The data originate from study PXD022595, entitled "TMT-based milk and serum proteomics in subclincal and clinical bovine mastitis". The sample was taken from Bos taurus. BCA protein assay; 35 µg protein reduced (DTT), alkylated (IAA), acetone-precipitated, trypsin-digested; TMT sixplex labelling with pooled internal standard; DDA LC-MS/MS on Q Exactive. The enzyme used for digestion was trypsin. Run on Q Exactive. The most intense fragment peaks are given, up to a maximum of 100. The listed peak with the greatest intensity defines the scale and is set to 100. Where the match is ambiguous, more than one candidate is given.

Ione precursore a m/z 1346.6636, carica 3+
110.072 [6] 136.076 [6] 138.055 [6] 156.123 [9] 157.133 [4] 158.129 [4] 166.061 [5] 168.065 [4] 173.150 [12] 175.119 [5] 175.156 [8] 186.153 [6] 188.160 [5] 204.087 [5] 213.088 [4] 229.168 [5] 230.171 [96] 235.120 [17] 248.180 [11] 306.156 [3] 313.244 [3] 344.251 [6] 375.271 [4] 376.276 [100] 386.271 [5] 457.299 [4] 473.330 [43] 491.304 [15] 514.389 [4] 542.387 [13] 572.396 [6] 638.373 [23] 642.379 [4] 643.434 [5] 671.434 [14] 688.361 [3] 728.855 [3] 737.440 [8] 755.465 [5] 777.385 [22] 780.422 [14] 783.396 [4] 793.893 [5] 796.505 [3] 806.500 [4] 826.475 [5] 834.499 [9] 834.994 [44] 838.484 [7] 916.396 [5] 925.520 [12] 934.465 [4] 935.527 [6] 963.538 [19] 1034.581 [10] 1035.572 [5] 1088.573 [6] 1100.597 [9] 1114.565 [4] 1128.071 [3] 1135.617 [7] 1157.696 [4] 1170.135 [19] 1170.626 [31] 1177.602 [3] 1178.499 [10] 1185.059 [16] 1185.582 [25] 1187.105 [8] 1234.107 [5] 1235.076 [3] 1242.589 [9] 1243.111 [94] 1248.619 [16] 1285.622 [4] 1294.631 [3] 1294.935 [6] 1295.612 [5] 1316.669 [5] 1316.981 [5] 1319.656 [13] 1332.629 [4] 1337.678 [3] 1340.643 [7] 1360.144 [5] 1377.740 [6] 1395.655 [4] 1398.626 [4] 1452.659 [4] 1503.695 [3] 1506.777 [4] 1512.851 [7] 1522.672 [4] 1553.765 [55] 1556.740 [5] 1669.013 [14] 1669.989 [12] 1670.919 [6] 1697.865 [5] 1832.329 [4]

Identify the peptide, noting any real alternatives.
LAK[TMT6plex]EYEATLEEC[Carbamidomethyl]C[Carbamidomethyl]AK[TMT6plex]DDPHAC[Carbamidomethyl]YSTVFDK[TMT6plex]
How sure: high

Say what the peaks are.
{"immonium H": 110.072, "immonium Y": 136.076, "a2": 157.133, "int. DP": 213.088, "whole tag": 230.171, "int. PH": 235.120, "int. PHA": 306.156, "y1": 376.276, "y2": 491.304, "a3": 514.389, "b3": 542.387, "y3": 638.373, "a4": 643.434, "b4": 671.434, "y10++": 728.855, "y4": 737.440, "y11++": 777.385, "a5": 806.500, "b5": 834.499, "y5": 838.484, "y6": 925.520, "b6": 963.538, "b7": 1034.581, "y7": 1088.573, "b15++": 1128.071, "b8": 1135.617, "b16++": 1185.582, "b17-H2O++": 1234.107, "b17++": 1243.111, "y8": 1248.619, "y9": 1319.656, "precursor-H2O+++": 1340.643, "b19++": 1360.144, "b10": 1377.740, "b20++": 1395.655, "b11": 1506.777, "y11": 1553.765}

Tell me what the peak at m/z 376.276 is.
Peak at m/z 376.276, assigned y1: the last residue (K), charge 1+.

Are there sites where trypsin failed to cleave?
Missed cleavage count: 2; located after K3 and K15.

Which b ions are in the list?
b3, b4, b5, b6, b7, b8, b10, b11, b15, b16, b17, b19 and b20.